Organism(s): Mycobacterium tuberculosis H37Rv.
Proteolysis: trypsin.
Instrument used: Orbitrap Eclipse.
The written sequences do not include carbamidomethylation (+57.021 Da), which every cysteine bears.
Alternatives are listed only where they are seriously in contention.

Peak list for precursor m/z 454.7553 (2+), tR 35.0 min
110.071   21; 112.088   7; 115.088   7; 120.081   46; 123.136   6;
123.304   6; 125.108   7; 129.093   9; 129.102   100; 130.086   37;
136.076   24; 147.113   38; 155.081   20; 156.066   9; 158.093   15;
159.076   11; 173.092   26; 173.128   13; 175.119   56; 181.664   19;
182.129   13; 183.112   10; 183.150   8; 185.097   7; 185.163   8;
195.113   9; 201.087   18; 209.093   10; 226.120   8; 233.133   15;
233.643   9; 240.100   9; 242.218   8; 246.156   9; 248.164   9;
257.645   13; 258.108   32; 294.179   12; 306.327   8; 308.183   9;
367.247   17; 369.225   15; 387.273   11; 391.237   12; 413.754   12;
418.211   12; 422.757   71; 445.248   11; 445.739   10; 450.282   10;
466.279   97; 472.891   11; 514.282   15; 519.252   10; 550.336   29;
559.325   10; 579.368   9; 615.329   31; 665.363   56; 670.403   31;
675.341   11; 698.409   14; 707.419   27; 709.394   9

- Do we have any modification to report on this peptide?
  Yes, record oxidation on M4.

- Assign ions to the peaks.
  147.113 is y(1) +K; 294.179 is y(2) +F; 367.247 is b(3) +RPL; 514.282 is b(4) +M(ox); 257.645 is b(4)^2; 615.329 is b(5) +T; 129.102 is y(1)-H2O; 130.086 is y(1)-NH3; 450.282 is b(4)-CH4SO; 422.757 is prec-CH4SO^2; 112.088 is R-NH3 immonium; 120.081 is F immonium

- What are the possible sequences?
  RPLM(ox)TFK
Assignment confidence: 0.90
Probable second peptide in the scan: AEGALPPPR (2+), giving 175.119 is y(1); 201.087 is b(2); 258.108 is b(3); 369.225 is y(3); 466.279 is y(4); 707.419 is y(7)